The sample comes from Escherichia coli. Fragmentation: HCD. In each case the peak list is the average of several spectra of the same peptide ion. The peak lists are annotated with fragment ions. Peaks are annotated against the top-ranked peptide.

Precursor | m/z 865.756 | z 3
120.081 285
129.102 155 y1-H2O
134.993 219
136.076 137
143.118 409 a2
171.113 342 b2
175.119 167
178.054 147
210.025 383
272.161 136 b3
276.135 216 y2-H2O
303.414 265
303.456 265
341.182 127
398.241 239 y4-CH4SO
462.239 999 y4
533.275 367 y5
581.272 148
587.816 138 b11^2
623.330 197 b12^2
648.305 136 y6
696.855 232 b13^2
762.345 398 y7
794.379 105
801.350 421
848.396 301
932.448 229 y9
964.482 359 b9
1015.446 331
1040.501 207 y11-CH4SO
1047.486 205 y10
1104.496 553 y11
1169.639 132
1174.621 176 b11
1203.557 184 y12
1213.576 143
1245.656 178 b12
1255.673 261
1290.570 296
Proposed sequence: AVTELNQHAPLAM(+15.99)VGDGINDAPAM(+15.99)K
Estimated confidence: 99%
Competing matches: none found
PTMs: oxidation on M13 and oxidation on M24
Calculated mass: 2594.2469 Da
Bond coverage: 13 of 24
Protein match: Zinc/cadmium/lead-transporting P-type ATPase (zntA, P37617)
Protein positions: 613-637
Order taken from the database: A1-V2, E4-A9, P10-L11, G17-I18, P22-K25